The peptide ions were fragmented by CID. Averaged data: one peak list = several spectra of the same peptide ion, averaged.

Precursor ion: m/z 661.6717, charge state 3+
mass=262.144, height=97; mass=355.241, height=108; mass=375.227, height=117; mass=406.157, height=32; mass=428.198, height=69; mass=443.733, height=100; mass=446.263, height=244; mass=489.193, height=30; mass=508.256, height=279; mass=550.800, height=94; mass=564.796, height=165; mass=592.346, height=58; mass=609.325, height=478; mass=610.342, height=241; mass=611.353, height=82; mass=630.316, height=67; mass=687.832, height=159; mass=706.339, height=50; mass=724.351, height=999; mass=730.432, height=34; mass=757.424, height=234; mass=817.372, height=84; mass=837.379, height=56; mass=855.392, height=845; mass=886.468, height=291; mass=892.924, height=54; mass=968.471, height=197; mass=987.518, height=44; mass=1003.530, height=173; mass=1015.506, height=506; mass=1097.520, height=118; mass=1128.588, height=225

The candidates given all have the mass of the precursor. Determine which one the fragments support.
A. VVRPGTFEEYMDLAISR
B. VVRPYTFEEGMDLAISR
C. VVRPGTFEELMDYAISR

The answer is C, VVRPGTFEELMDYAISR. The counts of b and y ions that match are 12 for A, 5 for B and 20 for C.

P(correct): 99%
What each peak is: 262.144 is y2, 355.241 is b3, 375.227 is y3, 406.157 is internal FEE, 428.198 is y7^2, 443.733 is b8^2, 446.263 is y4, 489.193 is internal ELMD, 508.256 is b9^2, 564.796 is b10^2, 592.346 is b6-H2O, 609.325 is y5, 630.316 is b11^2, 687.832 is b12^2, 706.339 is y6-H2O, 724.351 is y6, 757.424 is b7, 837.379 is y7-H2O, 855.392 is y7, 886.468 is b8, 892.924 is y15^2, 968.471 is y8, 987.518 is a9, 1015.506 is b9, 1097.520 is y9, 1128.588 is b10